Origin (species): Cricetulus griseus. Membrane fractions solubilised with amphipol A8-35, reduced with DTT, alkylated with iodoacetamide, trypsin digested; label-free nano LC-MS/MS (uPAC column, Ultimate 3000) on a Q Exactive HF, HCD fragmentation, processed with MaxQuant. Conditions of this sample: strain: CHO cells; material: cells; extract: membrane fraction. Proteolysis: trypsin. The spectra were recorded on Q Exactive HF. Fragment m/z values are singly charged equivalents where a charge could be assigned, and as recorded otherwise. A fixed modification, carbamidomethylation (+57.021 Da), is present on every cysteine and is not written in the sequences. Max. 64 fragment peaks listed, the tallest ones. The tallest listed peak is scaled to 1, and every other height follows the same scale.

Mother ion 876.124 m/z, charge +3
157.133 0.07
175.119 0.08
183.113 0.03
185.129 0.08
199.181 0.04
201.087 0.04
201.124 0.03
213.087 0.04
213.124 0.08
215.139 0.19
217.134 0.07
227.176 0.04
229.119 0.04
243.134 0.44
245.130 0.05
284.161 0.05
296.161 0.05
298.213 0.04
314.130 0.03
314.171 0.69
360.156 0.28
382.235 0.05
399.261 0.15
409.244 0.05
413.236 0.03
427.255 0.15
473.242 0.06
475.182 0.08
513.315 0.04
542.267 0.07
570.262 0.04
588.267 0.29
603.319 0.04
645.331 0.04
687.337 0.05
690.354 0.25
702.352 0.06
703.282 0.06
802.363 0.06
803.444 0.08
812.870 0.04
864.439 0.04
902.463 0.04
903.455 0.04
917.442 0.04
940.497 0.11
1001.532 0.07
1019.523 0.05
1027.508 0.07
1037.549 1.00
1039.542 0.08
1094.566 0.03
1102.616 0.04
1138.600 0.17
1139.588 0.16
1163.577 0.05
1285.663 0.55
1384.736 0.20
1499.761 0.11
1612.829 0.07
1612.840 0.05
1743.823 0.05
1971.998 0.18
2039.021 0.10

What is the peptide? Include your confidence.
LEALIDPFDLDVFTPHLSSNLNR (0.99)

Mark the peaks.
157.133 int(AL-CO), 175.119 y1, 183.113 int(LS-H2O), 185.129 int(AL), 199.181 int(LI-CO), 201.087 int(EA), 201.124 int(LS), 213.087 int(DP), 215.139 a2, 217.134 int(PF-CO), 227.176 int(LI), 229.119 int(ID), 243.134 b2, 245.130 int(PF), 296.161 b3-H2O, 298.213 int(ALI), 314.171 b3, 360.156 int(DPF), 399.261 a4, 409.244 b4-H2O, 413.236 int(ALID), 427.255 b4, 473.242 int(IDPF), 475.182 int(DPFD), 588.267 int(PFDLD), 603.319 y5, 687.337 int(PFDLDV), 690.354 y6, 803.444 y7, 864.439 y15 2+, 903.455 b16-H2O 2+, 940.497 y8, 1037.549 y9, 1138.600 y10, 1285.663 y11, 1384.736 y12, 1499.761 y13, 1612.840 y14, 1971.998 y17

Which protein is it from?
Conserved oligomeric Golgi complex subunit 1 (Cog1, A0A8C2MH76), residues 843 to 865; it is shared, with other genes numbering 1.

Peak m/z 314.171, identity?
That peak, m/z 314.171, is b3: the first 3 residues (LEA), charge 1+.

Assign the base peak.
m/z 1037.549: y9, the last 9 residues (PHLSSNLNR), charge 1+.